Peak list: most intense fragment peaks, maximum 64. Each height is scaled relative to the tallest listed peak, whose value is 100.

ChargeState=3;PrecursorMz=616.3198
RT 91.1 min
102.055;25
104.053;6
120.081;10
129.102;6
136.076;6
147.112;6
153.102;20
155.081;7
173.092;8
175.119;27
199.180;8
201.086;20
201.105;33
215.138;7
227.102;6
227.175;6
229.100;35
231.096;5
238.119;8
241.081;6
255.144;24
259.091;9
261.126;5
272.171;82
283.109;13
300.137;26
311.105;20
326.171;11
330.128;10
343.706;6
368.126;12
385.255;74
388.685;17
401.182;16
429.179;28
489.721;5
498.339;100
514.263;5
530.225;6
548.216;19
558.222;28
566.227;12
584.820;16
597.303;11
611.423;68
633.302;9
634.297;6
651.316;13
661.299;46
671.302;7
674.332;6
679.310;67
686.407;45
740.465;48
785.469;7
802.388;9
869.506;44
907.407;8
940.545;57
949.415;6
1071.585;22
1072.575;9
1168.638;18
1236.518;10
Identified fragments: 102.055 (Imm-E), 104.053 (Imm-M), 136.076 (Imm-Y), 155.081 (int. GP), 173.092 (int. AE-CO), 175.119 (y1), 199.180 (int. IL-CO), 201.086 (int. AE), 201.105 (int. PM-CO), 215.138 (int. TI), 227.175 (int. IL), 229.100 (int. PM), 231.096 (int. EE-CO), 241.081 (int. EE-H2O), 255.144 (y2-NH3), 259.091 (int. EE), 272.171 (y2), 283.109 (a2), 300.137 (int. PMA), 311.105 (b2), 330.128 (int. AEE), 368.126 (b3), 385.255 (y3), 401.182 (b4-CH4SO), 429.179 (int. PMAE), 498.339 (y4), 548.216 (b5-H2O), 558.222 (int. PMAEE), 566.227 (b5), 584.820 (y10^2), 611.423 (y5), 651.316 (a6), 661.299 (b6-H2O), 671.302 (int. PMAEEI), 679.310 (b6), 740.465 (y6), 869.506 (y7), 907.407 (b8), 940.545 (y8), 1071.585 (y9), 1168.638 (y10), 1236.518 (b11)
Peptide matches:
1. M[Oxidation]YGPTIPMAEEILIPR: 0.99
Modifications: oxidation on M1; Elemental formula: C83H135N19O24S2; Theoretical neutral mass: 1845.9369 Da; Precursor error: +0.4 ppm; Measured neutral mass: 1845.938 Da; Stretches of unproven order: M1-Y2, P4-T5

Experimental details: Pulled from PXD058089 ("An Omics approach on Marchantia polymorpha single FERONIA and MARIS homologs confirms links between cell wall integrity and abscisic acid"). In terms of species, the sample is from Marchantia polymorpha. Experimental condition: run type: fraction series; material: thallus with rhizoids; pooled conditions: Tak-1, Tak-2, Mpfer-1, Mpmri-1; extract: strong cation exchange fractionation; fraction: SCX fraction 7. Proteins were proteolysed with trypsin. Note that the data were acquired on Q Exactive Plus with HCD fragmentation.